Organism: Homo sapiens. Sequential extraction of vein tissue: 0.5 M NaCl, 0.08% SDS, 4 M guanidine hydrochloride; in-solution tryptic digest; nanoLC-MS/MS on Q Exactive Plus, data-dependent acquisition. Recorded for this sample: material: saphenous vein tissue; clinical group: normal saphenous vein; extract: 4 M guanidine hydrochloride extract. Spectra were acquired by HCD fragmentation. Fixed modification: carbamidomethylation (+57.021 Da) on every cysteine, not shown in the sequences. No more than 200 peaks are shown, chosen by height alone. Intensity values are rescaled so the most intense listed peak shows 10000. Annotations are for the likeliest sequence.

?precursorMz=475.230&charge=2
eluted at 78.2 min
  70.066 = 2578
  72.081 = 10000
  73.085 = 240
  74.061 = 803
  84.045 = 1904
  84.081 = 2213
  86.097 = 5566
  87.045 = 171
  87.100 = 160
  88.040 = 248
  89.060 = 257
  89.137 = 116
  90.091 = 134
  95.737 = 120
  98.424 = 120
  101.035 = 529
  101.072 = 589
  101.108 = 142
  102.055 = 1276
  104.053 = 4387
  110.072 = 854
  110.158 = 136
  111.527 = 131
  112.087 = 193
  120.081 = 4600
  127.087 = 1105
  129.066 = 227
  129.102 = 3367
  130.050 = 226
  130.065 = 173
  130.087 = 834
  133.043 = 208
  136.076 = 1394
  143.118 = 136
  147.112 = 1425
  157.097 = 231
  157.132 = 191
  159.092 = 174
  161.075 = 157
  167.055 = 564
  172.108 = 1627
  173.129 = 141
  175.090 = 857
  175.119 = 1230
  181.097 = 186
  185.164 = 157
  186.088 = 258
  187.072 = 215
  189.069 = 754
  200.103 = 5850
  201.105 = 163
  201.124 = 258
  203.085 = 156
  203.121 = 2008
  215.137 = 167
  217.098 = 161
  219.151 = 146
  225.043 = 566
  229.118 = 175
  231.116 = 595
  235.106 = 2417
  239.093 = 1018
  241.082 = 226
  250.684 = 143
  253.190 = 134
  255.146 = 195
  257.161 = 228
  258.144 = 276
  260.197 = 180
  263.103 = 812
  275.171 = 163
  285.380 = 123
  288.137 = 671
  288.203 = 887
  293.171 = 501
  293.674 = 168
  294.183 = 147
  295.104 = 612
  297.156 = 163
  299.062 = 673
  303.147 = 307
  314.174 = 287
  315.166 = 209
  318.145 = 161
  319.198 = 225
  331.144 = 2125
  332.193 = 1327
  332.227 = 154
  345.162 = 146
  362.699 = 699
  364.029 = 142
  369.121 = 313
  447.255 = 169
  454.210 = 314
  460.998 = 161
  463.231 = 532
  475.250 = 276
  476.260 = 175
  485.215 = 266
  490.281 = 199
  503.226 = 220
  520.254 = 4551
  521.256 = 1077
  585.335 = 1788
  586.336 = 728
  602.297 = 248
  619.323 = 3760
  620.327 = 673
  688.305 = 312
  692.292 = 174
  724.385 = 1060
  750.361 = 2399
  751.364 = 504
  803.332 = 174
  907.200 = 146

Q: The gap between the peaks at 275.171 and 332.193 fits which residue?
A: Delta = 57.022; match: glycine (G) (residue mass 57.021).

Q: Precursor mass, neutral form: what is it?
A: Mass (neutral) 948.445 Da, computed as (m/z − 1.00728) × 2.

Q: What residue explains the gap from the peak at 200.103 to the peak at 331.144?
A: The step is 131.041; methionine (M) has residue mass 131.040 and matches it.

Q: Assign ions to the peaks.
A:
72.081  imm V
73.085  imm V iso1
84.045  imm Q-NH3
84.081  imm K-NH3
101.035  b1
101.072  imm Q
101.108  imm K
104.053  imm M
129.102  y1-H2O
130.087  y1-NH3
147.112  y1
157.097  internal-VG
161.075  internal-GM-CO
172.108  a2
186.088  internal-GQ
189.069  internal-GM
200.103  b2
201.105  b2 iso1
203.121  internal-VM-CO
231.116  internal-VM
257.161  y2-H2O
258.144  y2-NH3
275.171  y2
288.137  internal-MVG
303.147  a3
315.166  y3-NH3
331.144  b3
332.193  y3
463.231  y4
503.226  y5-NH3
520.254  y5
521.256  y5 iso1
602.297  y6-NH3
619.323  y6
620.327  y6 iso1
750.361  y7
751.364  y7 iso1

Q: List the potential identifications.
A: (carb)-GVMVGMGQK
Estimated confidence: 0.90
Other candidates: none

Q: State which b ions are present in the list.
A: b1, b2 and b3.